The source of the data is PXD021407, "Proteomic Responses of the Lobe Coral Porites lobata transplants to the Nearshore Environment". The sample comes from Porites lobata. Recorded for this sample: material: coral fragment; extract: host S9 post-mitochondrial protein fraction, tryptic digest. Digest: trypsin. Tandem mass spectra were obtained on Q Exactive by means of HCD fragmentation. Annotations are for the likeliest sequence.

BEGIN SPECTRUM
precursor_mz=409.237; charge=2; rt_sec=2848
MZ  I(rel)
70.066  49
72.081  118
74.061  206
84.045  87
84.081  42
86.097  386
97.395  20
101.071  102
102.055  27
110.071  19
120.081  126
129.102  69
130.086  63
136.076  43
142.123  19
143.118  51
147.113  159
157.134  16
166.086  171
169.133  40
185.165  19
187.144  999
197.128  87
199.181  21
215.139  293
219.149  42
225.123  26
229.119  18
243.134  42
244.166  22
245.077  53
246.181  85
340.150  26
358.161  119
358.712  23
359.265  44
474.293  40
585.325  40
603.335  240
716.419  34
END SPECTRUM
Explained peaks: 147.11 y1 +K, 246.18 y2 +V, 359.27 y3 +L, 474.29 y4 +D, 603.34 y5 +E, 716.42 y6 +L, 358.71 y6²⁺, 215.14 b2 +TL, 129.10 y1-H2O, 130.09 y1-NH3, 585.33 y5-H2O, 197.13 b2-H2O, 74.06 a1, 187.14 a2, 225.12 internal LE-H2O, 229.12 internal DL, 243.13 internal LE, 245.08 internal ED, 340.15 internal LED-H2O, 358.16 internal LED, 72.08 imm. V, 84.05 imm. E-H2O, 84.08 imm. K-NH3, 86.10 imm. L/I, 102.06 imm. E
Peptide: TLEDLVK (99%)
Elemental formula: C36H64N8O13
Bonds covered: 6 of 6
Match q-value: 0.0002
Protein match: Protein disulfide-isomerase (PLOB_00012322, A0ABN8QYD3)
Protein positions: 463-469
Protein's organism: Porites lobata